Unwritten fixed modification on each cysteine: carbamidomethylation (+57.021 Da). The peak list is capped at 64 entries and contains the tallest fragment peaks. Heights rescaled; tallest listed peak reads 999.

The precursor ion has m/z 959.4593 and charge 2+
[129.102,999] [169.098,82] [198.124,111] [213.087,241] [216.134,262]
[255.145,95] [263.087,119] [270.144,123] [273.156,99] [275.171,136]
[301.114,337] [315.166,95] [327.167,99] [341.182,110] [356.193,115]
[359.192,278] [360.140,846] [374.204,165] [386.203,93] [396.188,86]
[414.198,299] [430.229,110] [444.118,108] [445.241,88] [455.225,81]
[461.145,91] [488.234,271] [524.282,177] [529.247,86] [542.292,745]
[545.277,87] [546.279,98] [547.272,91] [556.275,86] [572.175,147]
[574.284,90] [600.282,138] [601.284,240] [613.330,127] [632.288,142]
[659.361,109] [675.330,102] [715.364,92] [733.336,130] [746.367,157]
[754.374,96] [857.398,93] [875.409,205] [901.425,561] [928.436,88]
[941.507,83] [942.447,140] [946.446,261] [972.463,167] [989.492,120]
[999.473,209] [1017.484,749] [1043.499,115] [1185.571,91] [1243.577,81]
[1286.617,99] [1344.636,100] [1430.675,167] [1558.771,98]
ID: KGEGTTTAEAAPATGSKPDE, almost certain, 99%
Chemical formula: C78H128N22O34 | Precursor mass error: +4.0 ppm | Share of listed intensity explained: 65% | Bonds covered: 12 of 19 | Residues the ladder does not order: K1-E3, G4-T6, P12-A13, G15-S16, D19-E20
Peak annotations:
263.087,y2
360.140,y3
488.234,y4
632.288,y6
733.336,y7
901.425,y9
972.463,y10
1043.499,y11
1243.577,y13
1344.636,y14
315.166,b3
574.284,b6
675.330,b7
746.367,b8
875.409,b9
946.446,b10
1017.484,b11
1185.571,b13
1286.617,b14
1430.675,b16
1558.771,b17
169.098,b2-NH3
455.225,b5-H2O
556.275,b6-H2O
857.398,b9-H2O
928.436,b10-H2O
999.473,b11-H2O
989.492,a11
198.124,internal SK-H2O
213.087,internal PD
216.134,internal SK
255.145,internal GSK-H2O
270.144,internal PAT
273.156,internal GSK
327.167,internal PATG
341.182,internal KPD
374.204,internal TGSK
414.198,internal PATGS
542.292,internal PATGSK

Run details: The sample originates from Homo sapiens. Sample conditions: clinical group: histologically normal; time: fetal; material: brain; extract: basic reversed-phase peptide fractionation; method: basic reversed-phase fractionation, LTQ Orbitrap Elite; fraction: 16. These are HCD spectra.